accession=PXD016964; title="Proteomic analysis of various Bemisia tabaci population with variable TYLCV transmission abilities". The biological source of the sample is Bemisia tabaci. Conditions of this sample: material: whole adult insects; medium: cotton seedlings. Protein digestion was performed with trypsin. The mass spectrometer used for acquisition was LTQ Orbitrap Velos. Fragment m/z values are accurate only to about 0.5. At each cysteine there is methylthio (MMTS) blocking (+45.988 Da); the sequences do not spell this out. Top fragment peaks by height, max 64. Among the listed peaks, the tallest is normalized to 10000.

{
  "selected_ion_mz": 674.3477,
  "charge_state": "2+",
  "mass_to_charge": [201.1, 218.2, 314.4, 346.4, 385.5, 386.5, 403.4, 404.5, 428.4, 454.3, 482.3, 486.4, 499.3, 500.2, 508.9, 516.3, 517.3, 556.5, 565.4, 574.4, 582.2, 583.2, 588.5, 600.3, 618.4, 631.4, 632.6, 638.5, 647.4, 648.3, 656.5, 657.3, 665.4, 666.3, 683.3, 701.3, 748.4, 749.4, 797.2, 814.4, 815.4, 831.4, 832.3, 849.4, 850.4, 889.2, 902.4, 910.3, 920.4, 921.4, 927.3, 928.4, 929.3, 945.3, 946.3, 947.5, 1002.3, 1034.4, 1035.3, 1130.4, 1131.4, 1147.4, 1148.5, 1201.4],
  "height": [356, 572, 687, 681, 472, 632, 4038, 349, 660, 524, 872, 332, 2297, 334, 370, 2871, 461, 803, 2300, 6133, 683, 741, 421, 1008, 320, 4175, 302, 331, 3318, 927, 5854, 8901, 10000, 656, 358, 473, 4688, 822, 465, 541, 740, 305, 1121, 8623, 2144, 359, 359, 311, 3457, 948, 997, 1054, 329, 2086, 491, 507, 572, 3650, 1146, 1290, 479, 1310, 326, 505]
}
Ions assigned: 218.2: y2, 403.4: y4, 516.3: y5, 647.4: y6, 748.4: y7, 849.4: y8, 920.4: y9, 1034.4: y10, 1147.4: y11, 574.4: y11++, 499.3: b5, 600.3: b6, 701.3: b7, 832.3: b8, 945.3: b9, 1002.3: b10, 1130.4: b11, 1201.4: b12, 831.4: y8-H2O, 902.4: y9-H2O, 565.4: y11-H2O++, 482.3: b5-NH3, 582.2: b6-H2O, 583.2: b6-NH3, 683.3: b7-H2O, 814.4: b8-H2O, 815.4: b8-NH3, 927.3: b9-H2O, 928.4: b9-NH3, 665.4: precursor-H2O++, 404.5: y4 iso1, 500.2: b5 iso1, 517.3: y5 iso1, 648.3: y6 iso1, 749.4: y7 iso1, 850.4: y8 iso1, 921.4: y9 iso1, 929.3: b9-NH3 iso1, 946.3: b9 iso1, 1035.3: y10 iso1, 1131.4: b11 iso1, 1148.5: y11 iso1
Peptide matches:
#1 AELNATTMLGQAK - firm
Modified residues: none; Error: -4.1 ppm; Share of listed intensity explained: 73%; Bonds covered: 11 of 12; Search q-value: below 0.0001; Protein match: Multifunctional fusion protein (BEMITA_LOCUS764, A0A7S5HGP2); Residues: 144-156; Precursor neutral mass: 1346.681 Da; Order not fixed by the main ion series: A1-E2